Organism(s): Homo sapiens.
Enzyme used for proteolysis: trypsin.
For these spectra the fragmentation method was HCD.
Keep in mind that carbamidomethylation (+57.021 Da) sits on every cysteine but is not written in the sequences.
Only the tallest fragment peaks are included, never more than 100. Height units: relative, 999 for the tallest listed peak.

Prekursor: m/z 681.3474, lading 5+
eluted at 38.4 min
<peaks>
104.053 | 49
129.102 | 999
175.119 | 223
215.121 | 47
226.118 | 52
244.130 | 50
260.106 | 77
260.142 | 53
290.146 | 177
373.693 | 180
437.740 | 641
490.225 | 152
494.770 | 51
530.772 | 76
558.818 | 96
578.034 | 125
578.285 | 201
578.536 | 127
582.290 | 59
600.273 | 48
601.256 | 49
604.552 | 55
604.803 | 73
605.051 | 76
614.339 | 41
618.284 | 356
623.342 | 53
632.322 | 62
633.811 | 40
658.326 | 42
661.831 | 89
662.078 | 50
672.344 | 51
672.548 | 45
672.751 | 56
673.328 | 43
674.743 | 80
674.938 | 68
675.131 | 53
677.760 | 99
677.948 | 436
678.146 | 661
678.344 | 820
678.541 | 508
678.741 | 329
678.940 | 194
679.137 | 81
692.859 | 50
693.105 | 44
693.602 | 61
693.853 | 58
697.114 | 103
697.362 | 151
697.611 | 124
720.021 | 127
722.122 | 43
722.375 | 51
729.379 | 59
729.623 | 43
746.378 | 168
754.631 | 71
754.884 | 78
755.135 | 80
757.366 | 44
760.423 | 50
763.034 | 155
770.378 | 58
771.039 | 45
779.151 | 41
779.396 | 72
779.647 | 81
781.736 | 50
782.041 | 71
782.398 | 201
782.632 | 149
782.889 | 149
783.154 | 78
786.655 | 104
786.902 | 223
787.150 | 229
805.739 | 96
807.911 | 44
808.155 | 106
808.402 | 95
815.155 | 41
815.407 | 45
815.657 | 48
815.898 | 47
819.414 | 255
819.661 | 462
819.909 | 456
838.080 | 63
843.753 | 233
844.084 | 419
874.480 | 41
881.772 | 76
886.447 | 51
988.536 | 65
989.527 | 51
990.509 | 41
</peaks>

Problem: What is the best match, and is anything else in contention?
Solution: KMQMLKLDKENAIDRAEQAEADKKQAEDR
Confidence: near certain
Alternatives: none in contention

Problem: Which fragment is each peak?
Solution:
mz,ion
104.053,Imm-M
175.119,y1
260.142,b2
290.146,y2
373.693,y6++
437.740,y7++
490.225,y4
494.770,b8++
530.772,y9++
558.818,b9++
582.290,y15+++
600.273,y5-H2O
601.256,y5-NH3
618.284,y5
623.342,b10++
632.322,b5
658.326,y17+++
677.948,p-NH3^5
678.146,p-NH3^5 M+1
678.344,p-NH3^5 M+2
678.541,p-NH3^5 M+3
720.021,y19+++
746.378,y6
760.423,b6
763.034,y20+++
781.736,b20+++
805.739,y21+++
843.753,b22+++
844.084,b22+++ M+1
874.480,y7
881.772,y23+++
886.447,b23+++
988.536,b8

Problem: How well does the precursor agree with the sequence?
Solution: Theory gives m/z 681.3479; the error is then -0.7 ppm.

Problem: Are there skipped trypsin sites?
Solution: After K1, K6, K9, R15, K23 and K24; 6 in total.

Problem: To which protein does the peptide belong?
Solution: Tropomyosin beta chain (TPM2, P07951), residues 7 to 35.